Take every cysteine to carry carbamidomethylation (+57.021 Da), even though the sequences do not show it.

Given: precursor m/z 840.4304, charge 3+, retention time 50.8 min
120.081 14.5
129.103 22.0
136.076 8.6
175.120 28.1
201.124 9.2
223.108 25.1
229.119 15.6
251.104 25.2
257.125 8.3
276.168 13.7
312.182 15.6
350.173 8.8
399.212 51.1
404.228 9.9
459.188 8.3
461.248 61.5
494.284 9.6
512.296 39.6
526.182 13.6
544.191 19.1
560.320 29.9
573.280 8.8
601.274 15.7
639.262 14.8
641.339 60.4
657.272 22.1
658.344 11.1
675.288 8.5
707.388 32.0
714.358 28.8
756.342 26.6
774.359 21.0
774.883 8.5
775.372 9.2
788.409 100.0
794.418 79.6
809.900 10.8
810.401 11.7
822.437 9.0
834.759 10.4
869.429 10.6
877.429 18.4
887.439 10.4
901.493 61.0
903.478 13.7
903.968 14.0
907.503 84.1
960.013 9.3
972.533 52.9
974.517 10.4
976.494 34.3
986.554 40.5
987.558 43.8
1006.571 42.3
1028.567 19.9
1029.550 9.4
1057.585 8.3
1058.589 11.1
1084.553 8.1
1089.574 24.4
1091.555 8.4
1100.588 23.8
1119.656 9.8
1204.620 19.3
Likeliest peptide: SYVNHLYVIDSQQALFELSHR
Probability correct: 99%
Modifications: none | Chemical formula: C114H171N31O34 | Cleavages seen: 17 of 20 | Neutral mass: 2518.269 Da | Residues whose order the peaks leave open: S1-Y2, N4-H5, S11-Q12
What each peak is: 175.120 (y1); 312.182 (y2); 399.212 (y3); 512.296 (y4); 641.339 (y5); 788.409 (y6); 901.493 (y7); 972.533 (y8); 1100.588 (y9); 658.344 (y11^2); 960.013 (y16^2); 251.104 (b2); 350.173 (b3); 601.274 (b5); 714.358 (b6); 877.429 (b7); 976.494 (b8); 1089.574 (b9); 809.900 (b14^2); 494.284 (y4-H2O); 223.108 (a2); 573.280 (a5); 834.759 (precursor-NH3^3); 201.124 (internal LS); 229.119 (internal ID); 257.125 (internal QQ); 459.188 (internal DSQQ); 120.081 (imm F); 136.076 (imm Y); 810.401 (b14^2 M+1)

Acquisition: Material from Homo sapiens was analysed. Peptides were produced with trypsin as the protease. These are HCD spectra.